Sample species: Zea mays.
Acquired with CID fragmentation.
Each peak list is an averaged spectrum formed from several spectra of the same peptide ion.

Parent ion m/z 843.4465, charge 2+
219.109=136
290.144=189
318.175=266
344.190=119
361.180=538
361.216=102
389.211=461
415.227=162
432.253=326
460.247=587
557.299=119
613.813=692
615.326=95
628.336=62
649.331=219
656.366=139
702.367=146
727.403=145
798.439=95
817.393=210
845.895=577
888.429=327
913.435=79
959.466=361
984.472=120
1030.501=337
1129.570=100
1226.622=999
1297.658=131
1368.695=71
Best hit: FAVAAPVAAADSSAAAAPK (confidence 0.99)
Modified residues: none
Elemental formula: C75H120N20O24
Calculated monoisotopic mass: 1684.8784 Da
Intensity explained: 75%
Bonds covered: 10 of 18
Residues the ladder does not order: F1-A2, S12-K19
Peak assignments:
219.109=136 [b2]
290.144=189 [?]
318.175=266 [b3]
344.190=119 [?]
361.180=538 [?]
361.216=102 [a4]
389.211=461 [b4]
415.227=162 [?]
432.253=326 [a5]
460.247=587 [b5]
557.299=119 [b6]
613.813=692 [y14(2+)]
615.326=95 [?]
628.336=62 [?]
649.331=219 [y15(2+)]
656.366=139 [b7]
702.367=146 [y8]
727.403=145 [b8]
798.439=95 [b9]
817.393=210 [y9]
845.895=577 [?]
888.429=327 [y10]
913.435=79 [?]
959.466=361 [y11]
984.472=120 [?]
1030.501=337 [y12]
1129.570=100 [y13]
1226.622=999 [y14]
1297.658=131 [y15]
1368.695=71 [y16]